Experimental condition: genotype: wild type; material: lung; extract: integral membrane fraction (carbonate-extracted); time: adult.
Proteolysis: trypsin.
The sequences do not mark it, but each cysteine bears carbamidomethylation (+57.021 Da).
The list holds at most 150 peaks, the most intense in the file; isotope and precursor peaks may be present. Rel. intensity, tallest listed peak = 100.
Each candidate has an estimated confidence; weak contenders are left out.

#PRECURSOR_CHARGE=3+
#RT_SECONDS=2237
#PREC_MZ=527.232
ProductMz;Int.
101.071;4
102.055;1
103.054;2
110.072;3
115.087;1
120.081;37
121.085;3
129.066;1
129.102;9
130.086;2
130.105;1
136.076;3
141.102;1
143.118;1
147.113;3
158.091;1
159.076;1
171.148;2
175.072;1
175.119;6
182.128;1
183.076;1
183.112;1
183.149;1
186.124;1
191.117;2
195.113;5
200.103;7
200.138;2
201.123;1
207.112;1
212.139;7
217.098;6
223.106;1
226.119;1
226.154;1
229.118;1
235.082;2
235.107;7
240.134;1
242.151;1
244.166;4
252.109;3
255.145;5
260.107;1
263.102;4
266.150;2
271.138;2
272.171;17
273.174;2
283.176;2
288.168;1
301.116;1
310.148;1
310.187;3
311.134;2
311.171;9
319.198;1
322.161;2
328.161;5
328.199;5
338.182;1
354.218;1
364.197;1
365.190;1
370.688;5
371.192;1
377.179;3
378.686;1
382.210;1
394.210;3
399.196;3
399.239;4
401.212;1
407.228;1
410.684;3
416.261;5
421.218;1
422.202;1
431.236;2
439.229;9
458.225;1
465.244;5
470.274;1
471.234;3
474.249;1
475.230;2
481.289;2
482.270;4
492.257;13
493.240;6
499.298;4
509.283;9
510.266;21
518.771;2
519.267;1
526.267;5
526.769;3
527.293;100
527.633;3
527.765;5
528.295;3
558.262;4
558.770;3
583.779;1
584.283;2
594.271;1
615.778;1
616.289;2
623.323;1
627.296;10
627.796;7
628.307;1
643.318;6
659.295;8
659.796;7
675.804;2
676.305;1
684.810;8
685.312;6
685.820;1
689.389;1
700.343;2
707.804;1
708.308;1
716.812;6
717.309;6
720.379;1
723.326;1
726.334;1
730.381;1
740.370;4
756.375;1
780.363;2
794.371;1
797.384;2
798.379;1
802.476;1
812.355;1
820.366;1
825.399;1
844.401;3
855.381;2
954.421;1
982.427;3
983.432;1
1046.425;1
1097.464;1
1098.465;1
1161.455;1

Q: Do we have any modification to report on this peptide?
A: Yes. What should be reported: oxidation on M10.

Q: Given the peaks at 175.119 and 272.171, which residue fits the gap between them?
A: The match is proline (P): gap 97.052, residue mass 97.053.

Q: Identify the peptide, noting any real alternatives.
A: FDSDAENPRM[+15.9949]EPR - very strong

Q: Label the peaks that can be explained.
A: 102.055 (imm. E); 120.081 (imm. F); 121.085 (imm. F M+1); 158.091 (y1-NH3); 175.119 (y1); 235.107 (a2); 255.145 (y2-NH3); 263.102 (b2); 272.171 (y2); 273.174 (y2 M+1); 401.212 (y3); 458.225 (y7++); 526.267 (y9-CH4SO++); 526.769 (y9-CH4SO++ M+1); 558.262 (y9++); 583.779 (y10-CH4SO++); 615.778 (y10++); 627.296 (y11-CH4SO++); 627.796 (y11-CH4SO++ M+1); 659.295 (y11++); 659.796 (y11++ M+1); 684.810 (y12-CH4SO++); 685.312 (y12-CH4SO++ M+1); 685.820 (y12-CH4SO++ M+2); 707.804 (y12-H2O++); 708.308 (y12-H2O++ M+1); 716.812 (y12++); 717.309 (y12++ M+1); 1161.455 (b10-H2O)

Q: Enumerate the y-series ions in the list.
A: y1, y2, y3, y7, y9, y10, y11 and y12.

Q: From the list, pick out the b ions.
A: b2.

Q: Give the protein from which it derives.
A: H-2 class I histocompatibility antigen, D-37 alpha chain (H2-T23, P06339), residues 56 to 68 (other genes whose proteins hold it: 8).

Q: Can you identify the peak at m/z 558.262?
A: At m/z 558.262 the ion is y9++, which denotes the last 9 residues (AENPRMEPR), charge 2+.